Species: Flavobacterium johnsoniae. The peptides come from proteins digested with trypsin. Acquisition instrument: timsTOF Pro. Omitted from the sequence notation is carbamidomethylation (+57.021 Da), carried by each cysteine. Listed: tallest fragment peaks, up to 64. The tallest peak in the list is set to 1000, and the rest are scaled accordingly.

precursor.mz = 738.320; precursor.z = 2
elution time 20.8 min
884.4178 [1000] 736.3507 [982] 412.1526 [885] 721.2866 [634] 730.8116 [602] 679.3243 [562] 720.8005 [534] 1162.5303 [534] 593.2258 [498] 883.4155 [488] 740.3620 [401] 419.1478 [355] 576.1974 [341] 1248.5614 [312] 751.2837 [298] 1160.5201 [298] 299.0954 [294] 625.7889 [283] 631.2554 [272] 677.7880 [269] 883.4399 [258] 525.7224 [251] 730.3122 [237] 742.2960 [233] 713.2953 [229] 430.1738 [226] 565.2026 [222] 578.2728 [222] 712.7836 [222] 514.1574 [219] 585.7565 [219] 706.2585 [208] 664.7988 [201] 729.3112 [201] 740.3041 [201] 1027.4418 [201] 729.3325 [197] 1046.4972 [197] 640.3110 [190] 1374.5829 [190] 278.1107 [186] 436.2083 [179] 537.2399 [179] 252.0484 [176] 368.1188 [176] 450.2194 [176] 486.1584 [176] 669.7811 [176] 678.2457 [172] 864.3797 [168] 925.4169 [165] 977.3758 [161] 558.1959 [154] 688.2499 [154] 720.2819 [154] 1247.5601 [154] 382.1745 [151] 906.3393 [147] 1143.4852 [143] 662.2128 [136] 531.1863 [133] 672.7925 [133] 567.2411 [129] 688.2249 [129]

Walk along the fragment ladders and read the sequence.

In neutral form, the 2+ precursor at m/z 738.320 has a mass of 1474.625 Da.

Series: y; read from: C-terminus; start: water plus a proton (19.018):
y? 450.2194: +431.2016 = an unassigned stretch
y? 578.2728: +128.0534 = Q
y? 679.3243: +101.0515 = T
y? 736.3507: +57.0264 = G
y? 883.4155: +147.0648 = F
y? 1046.4972: +163.0817 = Y
y? 1160.5201: +114.0229 = N
y? 1247.5601: +87.0400 = S
From the end of the y ladder to the whole peptide (MH+): 228.07 = maybe N + N

The b series is read from the N-terminus and starts from a proton (1.007):
b? 430.1738: +429.1665 = an unassigned stretch
b? 593.2258: +163.0520 = Y
b? 740.3041: +147.0783 = F

Result: [228.07]SNYFGTQ[431.2016], incomplete where a mass is shown.

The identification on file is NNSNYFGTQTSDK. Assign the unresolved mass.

- NN: calculated 228.086, observed 228.07
- TSDK: calculated 431.202, observed 431.2016
The peptide's calculated mass is 1474.632 Da.

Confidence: 0.99
Explained peaks: 450.22 -> y4, 578.27 -> y5, 679.32 -> y6, 736.35 -> y7, 883.42 -> y8, 1046.50 -> y9, 1160.52 -> y10, 1247.56 -> y11, 430.17 -> b4, 593.23 -> b5, 740.30 -> b6, 1143.49 -> y10-NH3, 672.79 -> y12-NH3 2+, 299.10 -> b3-NH3, 412.15 -> b4-H2O, 576.20 -> b5-NH3, 729.31 -> p-H2O 2+